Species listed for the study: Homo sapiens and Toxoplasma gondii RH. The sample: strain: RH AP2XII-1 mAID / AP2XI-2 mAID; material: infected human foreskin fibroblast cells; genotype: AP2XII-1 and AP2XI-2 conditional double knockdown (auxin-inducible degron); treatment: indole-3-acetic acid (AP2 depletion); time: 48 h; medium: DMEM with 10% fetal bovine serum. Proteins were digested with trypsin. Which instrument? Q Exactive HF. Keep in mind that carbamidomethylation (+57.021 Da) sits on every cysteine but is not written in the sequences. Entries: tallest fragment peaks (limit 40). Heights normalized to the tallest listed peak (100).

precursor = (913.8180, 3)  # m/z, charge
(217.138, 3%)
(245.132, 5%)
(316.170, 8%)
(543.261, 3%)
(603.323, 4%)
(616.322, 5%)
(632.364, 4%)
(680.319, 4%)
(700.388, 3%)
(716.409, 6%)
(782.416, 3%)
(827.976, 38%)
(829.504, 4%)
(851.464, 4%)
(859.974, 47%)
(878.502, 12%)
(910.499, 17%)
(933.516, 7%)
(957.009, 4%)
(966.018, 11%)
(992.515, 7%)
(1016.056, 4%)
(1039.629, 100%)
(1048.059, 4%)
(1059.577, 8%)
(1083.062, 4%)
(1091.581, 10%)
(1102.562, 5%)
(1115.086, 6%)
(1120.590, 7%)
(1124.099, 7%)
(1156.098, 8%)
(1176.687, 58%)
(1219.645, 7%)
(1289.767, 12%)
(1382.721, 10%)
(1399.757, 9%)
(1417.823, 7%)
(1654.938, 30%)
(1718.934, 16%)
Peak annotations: y5 = 603.323 | y6 +L = 716.409 | y9 +PLL = 1039.629 | y10 +H = 1176.687 | y11 +I = 1289.767 | y12 +Q = 1417.823 | y15 +PGM(ox) = 1718.934 | y15^2 = 859.974 | y16^2 +T = 910.499 | y18^2 +FQ = 1048.059 | y19^2 +S = 1091.581 | y20^2 +E = 1156.098 | b2 +IM = 245.132 | b3 +A = 316.170 | y15-CH4SO = 1654.938 | y15-CH4SO^2 = 827.976 | y15-NH3^2 = 851.464 | y16-CH4SO^2 = 878.502 | y17-NH3^2 = 966.018 | y18-CH4SO^2 = 1016.056 | y19-CH4SO^2 = 1059.577 | y19-NH3^2 = 1083.062 | b20-H2O^2 = 1124.099 | a2 = 217.138 | int PGM(ox)QI = 543.261 | int PGM(ox)QIH = 680.319
Call: IMAIESFQTPGM(ox)QIHPLLLQNVSR
Certainty: near certain
Formula: C121H199N33O35S2
Calculated monoisotopic mass: 2738.4248 Da
Mass error: +2.7 ppm
Share of listed intensity explained: 84%
Bond coverage: 13 of 23
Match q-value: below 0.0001
Protein match: RNA helicase (BN1205_067220, B9PMM2)